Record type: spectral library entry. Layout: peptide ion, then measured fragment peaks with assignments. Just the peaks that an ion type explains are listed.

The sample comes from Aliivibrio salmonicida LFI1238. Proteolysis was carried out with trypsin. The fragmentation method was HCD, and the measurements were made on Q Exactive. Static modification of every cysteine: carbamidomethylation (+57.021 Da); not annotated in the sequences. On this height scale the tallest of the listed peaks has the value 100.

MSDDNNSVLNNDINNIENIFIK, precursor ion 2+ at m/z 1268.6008
200.139 / 14% internal-LN-CO
203.066 / 10% internal-SD
228.134 / 23% internal-LN
229.093 / 20% internal-NN
230.077 / 14% internal-DN
233.164 / 21% internal-IF-CO
244.093 / 14% internal-EN
260.197 / 30% y2
261.160 / 14% internal-IF
339.166 / 11% internal-NIE-H2O
342.178 / 15% internal-LNN
344.119 / 18% internal-DNN
357.177 / 21% internal-NIE
375.203 / 19% internal-NIF
407.265 / 100% y3
431.153 / 12% internal-DNNS
432.135 / 10% internal-SDDN
449.134 / 19% b4
457.203 / 15% internal-LNND
520.350 / 26% y4
563.177 / 15% b5
634.392 / 35% y5
660.193 / 20% b6-NH3
677.223 / 14% b6
746.240 / 11% b7-H2O
747.227 / 12% b7-NH3
763.434 / 62% y6
764.251 / 12% b7
845.309 / 11% b8-H2O
846.297 / 15% b8-NH3
876.518 / 16% y7
990.561 / 20% y8
1087.588 / 10% y9-NH3
1104.605 / 47% y9
1217.691 / 24% y10
1332.726 / 20% y11
1446.758 / 29% y12
1560.800 / 46% y13
1656.858 / 12% y14-NH3
1657.855 / 15% y14-NH3 M+1
1673.885 / 65% y14
1772.939 / 10% y15
Reliability: 99%

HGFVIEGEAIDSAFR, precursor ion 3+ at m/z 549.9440
120.081 / 18% imm(F)
141.066 / 4% internal-SA-H2O
157.134 / 17% internal-AI-CO
158.093 / 6% y1-NH3
159.076 / 6% internal-SA
169.061 / 5% internal-EG-H2O
175.119 / 26% y1
185.128 / 6% internal-AI
187.071 / 23% internal-EG
195.088 / 19% b2
201.087 / 3% internal-EA
201.123 / 5% internal-ID-CO
229.118 / 6% internal-ID
243.134 / 5% internal-IE
256.093 / 5% internal-DSA-H2O
258.109 / 6% internal-GEA
274.103 / 3% internal-DSA
300.155 / 4% internal-IEG
304.165 / 5% internal-GFV
305.160 / 14% y2-NH3
322.187 / 9% y2
324.145 / 13% b3-H2O
342.156 / 24% b3
342.179 / 6% b6++
376.196 / 4% y3-NH3
393.224 / 9% y3
413.229 / 8% a4
441.224 / 43% b4
480.256 / 67% y4
526.314 / 8% a5
554.308 / 37% b5
577.274 / 7% y5-H2O
595.283 / 100% y5
683.351 / 17% b6
708.367 / 39% y6
722.361 / 4% b7-H2O
740.372 / 18% b7
779.404 / 30% y7
851.404 / 5% b8-H2O
869.416 / 27% b8
940.451 / 18% b9
965.468 / 11% y9
Reliability: 99%